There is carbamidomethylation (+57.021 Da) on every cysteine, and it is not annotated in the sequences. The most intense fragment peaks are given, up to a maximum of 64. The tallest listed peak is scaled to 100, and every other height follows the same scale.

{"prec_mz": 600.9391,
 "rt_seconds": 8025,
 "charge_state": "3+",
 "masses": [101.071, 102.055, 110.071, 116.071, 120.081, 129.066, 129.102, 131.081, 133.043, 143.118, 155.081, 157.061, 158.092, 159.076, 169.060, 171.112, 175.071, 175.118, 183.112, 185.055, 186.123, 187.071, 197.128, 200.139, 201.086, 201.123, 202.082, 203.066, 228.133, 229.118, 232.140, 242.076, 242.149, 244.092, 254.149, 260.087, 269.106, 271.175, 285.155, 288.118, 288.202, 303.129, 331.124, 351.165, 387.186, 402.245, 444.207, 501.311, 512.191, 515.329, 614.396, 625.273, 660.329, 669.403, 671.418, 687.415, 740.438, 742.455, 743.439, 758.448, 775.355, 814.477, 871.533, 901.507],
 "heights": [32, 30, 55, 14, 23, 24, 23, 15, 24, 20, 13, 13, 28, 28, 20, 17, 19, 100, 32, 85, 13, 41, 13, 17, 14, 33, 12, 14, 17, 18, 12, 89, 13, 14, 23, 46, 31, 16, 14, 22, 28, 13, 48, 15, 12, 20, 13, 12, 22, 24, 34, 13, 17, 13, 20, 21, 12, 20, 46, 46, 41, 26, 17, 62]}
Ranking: {"MHQDIQCIDNEELR": "very high, 99%"}
Modified residues: only the fixed ones | Chemical formula: C72H117N23O27S2 | Monoisotopic mass: 1799.7931 Da | Intensity explained: 26% | Cleavages seen: 7 of 13 | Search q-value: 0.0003 | Residues whose order the peaks leave open: M1-H2, Q3-D4, Q6-I8, N10-E12
Identified fragments:
mz,ion
101.071,imm(Q)
102.055,imm(E)
110.071,imm(H)
133.043,imm(C(cam))
158.092,y1-NH3
175.118,y1
269.106,b2
271.175,y2-NH3
288.202,y2
512.191,b4
625.273,b5
660.329,y5
775.355,y6
Further peaks fit a co-eluting peptide: EGISAEVINLR (2+), giving b2 187.071, b4 387.186, y3 402.245, y4 515.329, y5 614.396, y6 743.439, y7 814.477, y8 901.507

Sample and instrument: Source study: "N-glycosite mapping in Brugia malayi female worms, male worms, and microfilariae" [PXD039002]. Sample: Brugia malayi. Peptides were produced with trypsin as the protease. Instrument = Q Exactive.